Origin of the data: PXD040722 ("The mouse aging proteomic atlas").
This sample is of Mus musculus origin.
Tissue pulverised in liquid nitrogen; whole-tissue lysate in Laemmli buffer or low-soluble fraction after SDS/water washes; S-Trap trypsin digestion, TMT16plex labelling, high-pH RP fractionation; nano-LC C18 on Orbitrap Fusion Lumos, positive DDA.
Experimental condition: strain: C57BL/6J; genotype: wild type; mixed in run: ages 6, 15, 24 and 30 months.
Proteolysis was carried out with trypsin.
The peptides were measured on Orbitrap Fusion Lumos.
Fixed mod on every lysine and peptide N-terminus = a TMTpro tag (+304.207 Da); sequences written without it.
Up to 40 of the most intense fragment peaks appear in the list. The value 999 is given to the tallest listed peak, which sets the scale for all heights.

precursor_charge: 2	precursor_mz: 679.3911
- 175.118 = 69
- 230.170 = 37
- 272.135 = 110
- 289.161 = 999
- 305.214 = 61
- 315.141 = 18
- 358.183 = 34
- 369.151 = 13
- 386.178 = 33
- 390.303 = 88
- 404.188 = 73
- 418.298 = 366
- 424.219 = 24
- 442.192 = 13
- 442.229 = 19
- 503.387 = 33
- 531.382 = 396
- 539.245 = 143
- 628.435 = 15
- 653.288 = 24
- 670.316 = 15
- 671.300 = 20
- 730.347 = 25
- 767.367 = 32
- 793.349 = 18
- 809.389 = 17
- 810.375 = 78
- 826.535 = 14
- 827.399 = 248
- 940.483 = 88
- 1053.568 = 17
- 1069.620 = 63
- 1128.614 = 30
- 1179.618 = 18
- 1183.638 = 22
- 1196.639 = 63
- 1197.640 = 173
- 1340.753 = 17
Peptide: LLPPTQN[+0.9840]NR (99%)
Modifications: deamidation on N7 | Calculated mass: 1356.7686 Da | Explained intensity: 84% | Source protein: Collagen alpha-1(VI) chain (Col6a1, Q04857) | Position in protein: 713-721 | Precursor neutral mass: 1356.768 Da | Order taken from the database: P4-T5
Labelled peaks:
- 175.118 = 69 y1+
- 230.170 = 37 unassigned
- 272.135 = 110 y2-NH3+
- 289.161 = 999 y2+
- 305.214 = 61 intact tag
- 315.141 = 18 unassigned
- 358.183 = 34 unassigned
- 369.151 = 13 unassigned
- 386.178 = 33 y3-H2O+
- 390.303 = 88 a1+
- 404.188 = 73 y3+
- 418.298 = 366 b1+
- 424.219 = 24 int. PPTQ
- 442.192 = 13 int. PTQN[+0.9840]
- 442.229 = 19 unassigned
- 503.387 = 33 a2+
- 531.382 = 396 b2+
- 539.245 = 143 int. PPTQN[+0.9840]
- 628.435 = 15 b3+
- 653.288 = 24 int. PPTQN[+0.9840]N
- 670.316 = 15 unassigned
- 671.300 = 20 unassigned
- 730.347 = 25 y6+
- 767.367 = 32 unassigned
- 793.349 = 18 unassigned
- 809.389 = 17 y7-H2O+
- 810.375 = 78 y7-NH3+
- 826.535 = 14 b5+
- 827.399 = 248 y7+
- 940.483 = 88 y8+
- 1053.568 = 17 unassigned
- 1069.620 = 63 b7+
- 1128.614 = 30 unassigned
- 1179.618 = 18 unassigned
- 1183.638 = 22 unassigned
- 1196.639 = 63 unassigned
- 1197.640 = 173 unassigned
- 1340.753 = 17 unassigned